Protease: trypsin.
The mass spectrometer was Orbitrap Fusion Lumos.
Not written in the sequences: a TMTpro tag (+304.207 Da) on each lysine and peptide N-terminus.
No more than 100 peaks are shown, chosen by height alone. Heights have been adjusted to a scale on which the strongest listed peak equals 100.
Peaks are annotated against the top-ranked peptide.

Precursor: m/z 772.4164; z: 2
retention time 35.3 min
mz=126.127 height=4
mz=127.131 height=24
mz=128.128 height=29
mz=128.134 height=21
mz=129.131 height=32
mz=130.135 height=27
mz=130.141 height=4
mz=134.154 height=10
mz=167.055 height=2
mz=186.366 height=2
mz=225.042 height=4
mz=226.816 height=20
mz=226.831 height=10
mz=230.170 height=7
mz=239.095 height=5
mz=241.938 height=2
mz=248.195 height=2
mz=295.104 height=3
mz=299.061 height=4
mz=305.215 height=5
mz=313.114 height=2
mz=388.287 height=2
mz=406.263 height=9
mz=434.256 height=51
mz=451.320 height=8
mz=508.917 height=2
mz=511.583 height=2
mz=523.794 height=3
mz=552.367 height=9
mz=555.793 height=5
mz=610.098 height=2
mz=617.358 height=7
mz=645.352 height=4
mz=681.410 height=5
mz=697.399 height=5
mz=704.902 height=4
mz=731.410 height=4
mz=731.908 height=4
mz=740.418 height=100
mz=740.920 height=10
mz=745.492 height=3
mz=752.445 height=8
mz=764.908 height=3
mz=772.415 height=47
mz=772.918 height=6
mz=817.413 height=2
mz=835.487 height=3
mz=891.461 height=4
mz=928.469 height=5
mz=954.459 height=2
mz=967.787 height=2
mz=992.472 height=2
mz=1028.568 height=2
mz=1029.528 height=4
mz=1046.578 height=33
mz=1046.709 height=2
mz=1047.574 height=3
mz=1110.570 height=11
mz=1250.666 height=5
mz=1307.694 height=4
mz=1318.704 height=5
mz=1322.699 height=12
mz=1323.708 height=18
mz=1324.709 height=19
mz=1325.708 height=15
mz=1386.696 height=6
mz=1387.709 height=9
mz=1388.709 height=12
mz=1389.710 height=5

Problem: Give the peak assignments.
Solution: 451.320 [y1]; 552.367 [y2]; 681.410 [y3]; 752.445 [y4]; 1110.570 [y7]; 555.793 [y7²⁺]; 434.256 [b1]; 645.352 [b3]; 992.472 [b6]; 835.487 [y5-CH4SO]; 1046.578 [y7-CH4SO]; 523.794 [y7-CH4SO²⁺]; 928.469 [b6-CH4SO]; 406.263 [a1]; 617.358 [a3]; 740.418 [prec-CH4SO²⁺]; 772.415 [prec²⁺]; 305.215 [cleaved tag]; 126.127 [reporter]; 127.131 [reporter]; 128.128 [reporter]; 128.134 [reporter]; 129.131 [reporter]; 130.135 [reporter]; 130.141 [reporter]; 134.154 [reporter]; 740.920 [prec-CH4SO²⁺ iso1]; 772.918 [prec²⁺ iso1]; 1047.574 [y7-CH4SO iso1]

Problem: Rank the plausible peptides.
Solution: EPNM[Oxidation]AETK
Estimated confidence: almost certain, 99%
Next best: -